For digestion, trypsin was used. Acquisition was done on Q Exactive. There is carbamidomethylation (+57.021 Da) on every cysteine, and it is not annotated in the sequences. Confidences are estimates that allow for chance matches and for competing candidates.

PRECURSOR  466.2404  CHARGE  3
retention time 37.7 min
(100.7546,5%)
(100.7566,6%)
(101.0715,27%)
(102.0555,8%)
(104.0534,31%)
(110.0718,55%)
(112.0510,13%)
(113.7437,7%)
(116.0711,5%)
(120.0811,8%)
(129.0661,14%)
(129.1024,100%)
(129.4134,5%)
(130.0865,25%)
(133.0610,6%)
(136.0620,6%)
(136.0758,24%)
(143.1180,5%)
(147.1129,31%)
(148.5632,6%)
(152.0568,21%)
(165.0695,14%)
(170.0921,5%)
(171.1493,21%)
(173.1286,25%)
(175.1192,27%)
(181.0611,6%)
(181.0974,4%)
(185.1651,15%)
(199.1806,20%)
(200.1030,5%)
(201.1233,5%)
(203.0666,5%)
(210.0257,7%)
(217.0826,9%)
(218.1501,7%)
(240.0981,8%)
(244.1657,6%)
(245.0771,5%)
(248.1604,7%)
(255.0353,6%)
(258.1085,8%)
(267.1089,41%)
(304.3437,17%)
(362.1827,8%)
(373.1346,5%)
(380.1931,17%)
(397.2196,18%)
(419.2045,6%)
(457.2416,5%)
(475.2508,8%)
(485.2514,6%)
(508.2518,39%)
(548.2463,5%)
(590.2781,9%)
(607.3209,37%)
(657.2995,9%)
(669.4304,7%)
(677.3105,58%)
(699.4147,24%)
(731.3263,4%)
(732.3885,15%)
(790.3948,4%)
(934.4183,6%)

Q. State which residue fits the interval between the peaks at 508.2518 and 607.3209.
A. The peaks are 99.0691 apart, matching valine (V) with residue mass 99.0684.

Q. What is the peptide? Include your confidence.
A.
1. HEIQVISDEQAK: 99%

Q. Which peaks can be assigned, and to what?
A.
ion	m/z
imm(Q)	101.0715
imm(E)	102.0555
imm(H)	110.0718
y1-H2O	129.1024
y1-NH3	130.0865
y1	147.1129
y2-NH3	201.1233
y2	218.1501
b2	267.1089
b3-H2O	362.1827
int. DEQ	373.1346
b3	380.1931
y4-H2O	457.2416
y4	475.2508
b4	508.2518
y5	590.2781
b5	607.3209
y6	677.3105
y7	790.3948